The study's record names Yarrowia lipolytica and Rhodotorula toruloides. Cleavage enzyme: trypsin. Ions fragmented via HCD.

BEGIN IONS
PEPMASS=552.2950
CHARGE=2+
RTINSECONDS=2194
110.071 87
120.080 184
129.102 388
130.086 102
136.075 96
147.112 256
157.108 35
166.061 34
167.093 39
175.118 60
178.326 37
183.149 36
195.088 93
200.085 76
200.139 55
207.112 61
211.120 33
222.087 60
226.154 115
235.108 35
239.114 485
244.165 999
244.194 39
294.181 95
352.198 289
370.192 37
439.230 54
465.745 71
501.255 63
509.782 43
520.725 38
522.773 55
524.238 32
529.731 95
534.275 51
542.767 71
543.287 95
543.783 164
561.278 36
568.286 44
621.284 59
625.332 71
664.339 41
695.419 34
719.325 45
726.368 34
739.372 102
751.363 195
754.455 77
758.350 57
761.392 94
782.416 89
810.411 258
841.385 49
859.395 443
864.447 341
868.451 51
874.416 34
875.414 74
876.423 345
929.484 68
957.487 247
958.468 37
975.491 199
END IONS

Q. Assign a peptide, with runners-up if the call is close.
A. RPELENAFK
Probability correct: 95%

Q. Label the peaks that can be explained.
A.
- 120.080: immonium F
- 129.102: y1-18
- 130.086: y1-17
- 147.112: y1
- 294.181: y2
- 352.198: y6-18(2+)
- 370.192: b6(2+)
- 543.287: prec-18(2+)
- 543.783: prec-17(2+)
- 625.332: b5
- 739.372: b6
- 782.416: a7
- 810.411: b7
- 929.484: y8-18
- 957.487: b8